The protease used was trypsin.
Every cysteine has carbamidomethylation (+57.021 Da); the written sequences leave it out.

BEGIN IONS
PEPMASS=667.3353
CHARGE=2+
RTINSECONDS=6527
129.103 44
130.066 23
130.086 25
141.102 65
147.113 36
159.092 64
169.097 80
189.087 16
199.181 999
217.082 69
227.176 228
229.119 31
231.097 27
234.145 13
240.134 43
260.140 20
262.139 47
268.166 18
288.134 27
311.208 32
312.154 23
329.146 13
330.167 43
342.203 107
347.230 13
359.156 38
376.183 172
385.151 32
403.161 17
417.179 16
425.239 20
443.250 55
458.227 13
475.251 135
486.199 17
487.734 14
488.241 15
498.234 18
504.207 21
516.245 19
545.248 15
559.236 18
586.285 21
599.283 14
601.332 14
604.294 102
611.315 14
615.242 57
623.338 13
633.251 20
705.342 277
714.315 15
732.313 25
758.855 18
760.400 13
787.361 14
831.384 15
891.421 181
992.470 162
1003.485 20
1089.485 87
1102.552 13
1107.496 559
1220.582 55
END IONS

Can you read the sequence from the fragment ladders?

The precursor at m/z 667.3353 with charge 2+ has a neutral mass of 1332.656 Da.

Beginning at water plus a proton (19.018), read the y ions from the C-terminus:
y1 147.113: +128.095 = K
y2 262.139: +115.026 = D
y3 376.183: +114.044 = N
y4 475.251: +99.068 = V
y5 604.294: +129.043 = E
y6 705.342: +101.048 = T
y7 891.421: +186.079 = W
y8 992.470: +101.049 = T
y9 1107.496: +115.026 = D
y10 1220.582: +113.086 = L/I
Interval from the last y ion to the full peptide (MH+): 113.08 = L/I

b ladder (N-terminus first), start = proton (1.007):
b2 227.176: +226.169 = possibly L/I + L/I
b3 342.203: +115.027 = D
b4 443.250: +101.047 = T

Spectrum assigned to IIDTWTEVNDK (calc. 1332.656 Da). Telling L from I takes more than these masses.

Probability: 0.99
Assigned peaks: y1-18 129.103 | y1-17 130.086 | y1 147.113 | imm W 159.092 | internal-DT-28 189.087 | a2 199.181 | internal-DT 217.082 | b2 227.176 | internal-ID 229.119 | internal-TE 231.097 | internal-TW-28 260.140 | y2 262.139 | internal-TW 288.134 | internal-IDT-18 312.154 | internal-VND 329.146 | internal-IDT 330.167 | b3 342.203 | y3-17 359.156 | y3 376.183 | internal-DTW-18 385.151 | internal-DTW 403.161 | internal-WTE 417.179 | b4-18 425.239 | b4 443.250 | y4-17 458.227 | y4 475.251 | y8-18^2+ 487.734 | internal-DTWT 504.207 | internal-IDTW 516.245 | y9-18^2+ 545.248 | y5-18 586.285 | y5 604.294 | b5-18 611.315 | y6 705.342 | y7 891.421 | y8 992.470 | y9-18 1089.485 | y9 1107.496 | y10 1220.582